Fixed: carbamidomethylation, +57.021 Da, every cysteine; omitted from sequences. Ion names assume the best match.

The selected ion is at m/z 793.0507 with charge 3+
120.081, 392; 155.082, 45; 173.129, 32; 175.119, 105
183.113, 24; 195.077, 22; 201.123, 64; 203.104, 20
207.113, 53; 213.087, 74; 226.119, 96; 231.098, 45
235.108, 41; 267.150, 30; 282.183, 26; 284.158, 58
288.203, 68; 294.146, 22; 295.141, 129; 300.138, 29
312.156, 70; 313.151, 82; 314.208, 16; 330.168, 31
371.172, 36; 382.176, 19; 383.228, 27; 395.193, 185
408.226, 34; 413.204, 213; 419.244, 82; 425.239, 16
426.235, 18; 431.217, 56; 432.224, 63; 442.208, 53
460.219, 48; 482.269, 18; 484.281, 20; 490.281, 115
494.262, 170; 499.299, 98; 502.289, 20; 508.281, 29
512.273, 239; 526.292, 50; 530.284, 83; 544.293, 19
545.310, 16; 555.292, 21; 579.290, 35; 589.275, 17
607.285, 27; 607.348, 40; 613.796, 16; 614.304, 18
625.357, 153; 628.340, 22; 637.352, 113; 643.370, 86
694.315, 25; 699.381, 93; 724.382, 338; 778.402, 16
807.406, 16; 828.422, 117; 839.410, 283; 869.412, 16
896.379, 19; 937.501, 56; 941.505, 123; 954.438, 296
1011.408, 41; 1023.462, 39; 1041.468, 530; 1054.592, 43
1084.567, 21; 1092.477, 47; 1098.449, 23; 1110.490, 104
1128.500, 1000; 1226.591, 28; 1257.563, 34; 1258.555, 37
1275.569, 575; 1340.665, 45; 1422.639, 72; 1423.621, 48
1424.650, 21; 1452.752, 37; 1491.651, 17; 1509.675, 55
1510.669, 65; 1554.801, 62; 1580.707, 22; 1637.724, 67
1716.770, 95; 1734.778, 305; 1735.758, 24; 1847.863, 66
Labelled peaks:
1128.50,y10
1275.57,y11
1041.47,y9
120.08,Imm-F
724.38,y6
1734.78,y16
954.44,y8
839.41,y7
512.27,b5-H2O
413.20,b4-H2O
625.36,b6-H2O
490.28,y4
637.35,y5
175.12,y1
1110.49,y10-H2O
226.12,int PGA
1716.77,y16-H2O
643.37,b6
530.28,b5
313.15,int PGAS
419.24,y3
213.09,b2-H2O
1422.64,y12
312.16,b3-H2O
288.20,y2
1637.72,y15
1847.86,y17
1510.67,y13 M+1
201.12,int TV
937.50,b10-H2O
431.22,b4
1509.68,y13
207.11,int SF-CO
460.22,int PGASF
155.08,int PG
231.10,b2
235.11,int SF
1023.46,y9-H2O
1258.56,y11-H2O M+1
1257.56,y11-H2O
173.13,int TV-CO
330.17,b3
607.29,int PGASFF
183.11,int TV-H2O
1580.71,y14
1084.57,b11-H2O
203.10,a2
502.29,a5
382.18,int SFF
1491.65,y13-H2O
314.21,int TVL
Ranking:
  ETVTVLPGASFFSSDDSFAMIR [99%]
Modifications: none
Formula: C106H161N25O35S
Theoretical neutral mass: 2376.1308 Da
Matched intensity: 75%
Bond coverage: 20 of 21
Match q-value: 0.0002
Source protein: Succinyl-CoA:3-ketoacid-coenzyme A transferase (LOC113502260, A0A7E5WHC6)
Location: 364-385

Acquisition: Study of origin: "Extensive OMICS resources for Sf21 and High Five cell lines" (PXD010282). The study covers Spodoptera frugiperda and Trichoplusia ni. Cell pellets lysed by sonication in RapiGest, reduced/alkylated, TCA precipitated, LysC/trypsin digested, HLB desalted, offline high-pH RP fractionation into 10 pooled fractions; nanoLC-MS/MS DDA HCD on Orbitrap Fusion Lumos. Sample conditions: strain: High Five; material: cells; extract: tryptic peptides, high pH reversed-phase prefractionated; method: MaxQuant Andromeda peak list, HCD FTMS. Proteolysis was carried out with trypsin. Fragments with a clear isotope pattern were recalculated as singly charged ions.